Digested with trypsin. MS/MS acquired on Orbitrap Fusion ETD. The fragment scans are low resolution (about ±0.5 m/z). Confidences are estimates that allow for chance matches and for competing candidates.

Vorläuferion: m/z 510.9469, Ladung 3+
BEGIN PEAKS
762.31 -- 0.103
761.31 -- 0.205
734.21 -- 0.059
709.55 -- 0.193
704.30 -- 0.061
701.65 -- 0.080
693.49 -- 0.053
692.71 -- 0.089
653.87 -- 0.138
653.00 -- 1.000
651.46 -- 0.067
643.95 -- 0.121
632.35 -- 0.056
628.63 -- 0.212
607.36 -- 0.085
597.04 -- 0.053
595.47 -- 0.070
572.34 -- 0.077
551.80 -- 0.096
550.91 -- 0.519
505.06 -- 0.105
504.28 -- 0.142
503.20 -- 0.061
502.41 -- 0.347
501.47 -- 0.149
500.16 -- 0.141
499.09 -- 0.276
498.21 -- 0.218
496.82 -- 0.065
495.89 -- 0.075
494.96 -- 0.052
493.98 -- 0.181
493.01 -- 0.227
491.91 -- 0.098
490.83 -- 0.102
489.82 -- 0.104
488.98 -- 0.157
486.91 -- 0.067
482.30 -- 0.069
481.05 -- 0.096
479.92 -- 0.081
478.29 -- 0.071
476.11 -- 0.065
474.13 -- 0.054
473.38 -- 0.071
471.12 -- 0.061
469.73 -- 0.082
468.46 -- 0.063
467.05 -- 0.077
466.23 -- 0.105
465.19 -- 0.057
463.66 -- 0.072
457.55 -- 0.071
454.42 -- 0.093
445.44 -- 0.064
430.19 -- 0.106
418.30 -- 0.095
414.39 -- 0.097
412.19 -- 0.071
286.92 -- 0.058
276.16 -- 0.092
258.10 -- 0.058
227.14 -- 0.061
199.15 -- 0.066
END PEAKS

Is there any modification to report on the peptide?
No modifications to list.

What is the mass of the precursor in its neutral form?
Using (m/z − 1.00728) × 3, the mass is 1529.819 Da.

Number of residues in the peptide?
15 residues long.

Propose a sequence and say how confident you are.
LLDGHPAPASPAKEK [99%]

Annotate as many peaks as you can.
a2 at 199.15, b2 at 227.14, y2-H2O at 258.10, y2 at 276.16, y8++ at 414.39, y10++ at 498.21, y5 at 572.34, y12++ at 595.47, b13++ at 628.63, y13++ at 653.00, b7 at 704.30, y14++ at 709.55

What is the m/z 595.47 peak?
The peak at m/z 595.47 is the ion y12++, which here means the last 12 residues (GHPAPASPAKEK), charge 2+.

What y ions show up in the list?
y2, y5, y8, y10, y12, y13 and y14.

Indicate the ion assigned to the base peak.
The peak at m/z 653.00 is the ion y13++, which here means the last 13 residues (DGHPAPASPAKEK), charge 2+.

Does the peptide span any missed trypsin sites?
1, namely after K13.